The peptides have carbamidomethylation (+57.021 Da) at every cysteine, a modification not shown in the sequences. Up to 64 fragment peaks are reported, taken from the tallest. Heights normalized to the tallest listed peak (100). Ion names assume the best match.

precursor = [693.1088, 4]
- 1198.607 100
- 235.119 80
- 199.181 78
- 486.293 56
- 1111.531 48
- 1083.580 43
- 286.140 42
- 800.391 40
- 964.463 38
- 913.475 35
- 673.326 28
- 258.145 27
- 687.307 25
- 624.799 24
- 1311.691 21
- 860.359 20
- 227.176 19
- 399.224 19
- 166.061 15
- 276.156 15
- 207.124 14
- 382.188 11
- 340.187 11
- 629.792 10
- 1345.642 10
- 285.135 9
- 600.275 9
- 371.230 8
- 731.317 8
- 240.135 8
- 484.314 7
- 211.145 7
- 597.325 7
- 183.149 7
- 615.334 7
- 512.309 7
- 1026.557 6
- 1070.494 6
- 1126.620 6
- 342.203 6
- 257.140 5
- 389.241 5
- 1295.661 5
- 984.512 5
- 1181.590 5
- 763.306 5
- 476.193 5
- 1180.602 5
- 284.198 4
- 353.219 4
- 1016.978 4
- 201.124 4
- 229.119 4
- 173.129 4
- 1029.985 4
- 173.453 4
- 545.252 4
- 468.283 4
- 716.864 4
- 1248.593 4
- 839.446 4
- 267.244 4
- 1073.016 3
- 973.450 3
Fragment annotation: 199.181: a2; 227.176: b2; 258.145: y2-18; 276.156: y2; 284.198: internal GLI; 286.140: internal LDG; 340.187: internal EPL; 342.203: b3; 371.230: y3-18; 382.188: internal PHF; 389.241: y3; 399.224: b4; 468.283: y4-18; 484.314: a5; 486.293: y4; 512.309: b5; 545.252: internal PHFY; 597.325: y5-18; 615.334: y5; 624.799: y10^2+; 673.326: y11^2+; 731.317: internal PHFYGE; 964.463: y8; 1073.016: y19^2+; 1111.531: y9; 1248.593: y10; 1345.642: y11
Match: LLDGLILSGGRDVDPHFYGEEPLEK [99%]
Modified residues: none; Chemical formula: C125H193N31O40; Calculated monoisotopic mass: 2768.4021 Da; Share of listed intensity explained: 48%; Cleavages seen: 13 of 24; Measured neutral mass: 2768.406 Da

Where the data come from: Material from Fusobacterium nucleatum subsp. nucleatum ATCC 23726 was analysed. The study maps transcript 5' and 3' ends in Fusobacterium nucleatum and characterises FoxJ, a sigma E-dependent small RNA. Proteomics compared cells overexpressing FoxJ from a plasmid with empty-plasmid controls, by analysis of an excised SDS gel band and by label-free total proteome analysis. Experimental condition: strain: ATCC 23726; material: cells; genome: NZ_CP028109.1. Protein cleavage by trypsin. The peptide ions were fragmented by HCD; the mass spectrometer was Orbitrap Fusion.